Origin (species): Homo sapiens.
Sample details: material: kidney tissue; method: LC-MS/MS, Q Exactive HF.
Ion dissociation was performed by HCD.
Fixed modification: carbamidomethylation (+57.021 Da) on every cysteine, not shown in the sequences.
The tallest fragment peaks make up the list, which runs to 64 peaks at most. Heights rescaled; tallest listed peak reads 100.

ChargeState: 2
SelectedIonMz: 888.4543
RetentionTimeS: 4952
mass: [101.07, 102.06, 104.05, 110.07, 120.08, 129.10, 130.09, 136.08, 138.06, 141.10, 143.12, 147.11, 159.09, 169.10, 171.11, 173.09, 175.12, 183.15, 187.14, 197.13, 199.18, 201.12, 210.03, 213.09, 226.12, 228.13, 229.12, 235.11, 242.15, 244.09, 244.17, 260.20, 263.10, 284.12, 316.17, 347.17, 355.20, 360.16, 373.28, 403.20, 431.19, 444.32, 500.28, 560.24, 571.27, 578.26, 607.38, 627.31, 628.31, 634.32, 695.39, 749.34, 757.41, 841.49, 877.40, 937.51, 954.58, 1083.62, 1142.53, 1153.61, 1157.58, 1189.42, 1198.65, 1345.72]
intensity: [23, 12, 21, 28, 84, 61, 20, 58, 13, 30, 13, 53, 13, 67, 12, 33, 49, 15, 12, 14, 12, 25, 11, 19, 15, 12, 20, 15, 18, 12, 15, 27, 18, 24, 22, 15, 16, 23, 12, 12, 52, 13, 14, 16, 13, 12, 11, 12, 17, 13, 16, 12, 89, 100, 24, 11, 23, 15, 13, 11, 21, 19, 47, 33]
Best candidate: FDPAFDELPHYALLK [0.99]
Formula: C86H122N18O23
Calculated monoisotopic mass: 1774.8930 Da
Share of listed intensity explained: 64%
Bond coverage: 12 of 14
From protein: Ribosome biogenesis protein BRX1 homolog (BRIX1, Q8TDN6)
Residues: 168-182
Taxon: Homo sapiens
Neutral mass: 1774.894 Da
Order taken from the database: F1-D2, P9-H10
Assignments: 102.06 immonium E, 110.07 immonium H, 120.08 immonium F, 129.10 y1-H2O, 130.09 y1-NH3, 136.08 immonium Y, 141.10 int(PA-CO), 147.11 y1, 169.10 int(PA), 213.09 int(DP), 235.11 a2, 260.20 y2, 263.10 b2, 284.12 int(DPA), 316.17 int(PAF), 360.16 b3, 373.28 y3, 403.20 a4, 431.19 b4, 444.32 y4, 560.24 int(PAFDE), 578.26 b5, 607.38 y5, 695.39 int(PHYALL), 757.41 y13++, 841.49 y7, 954.58 y8, 1083.62 y9, 1198.65 y10, 1345.72 y11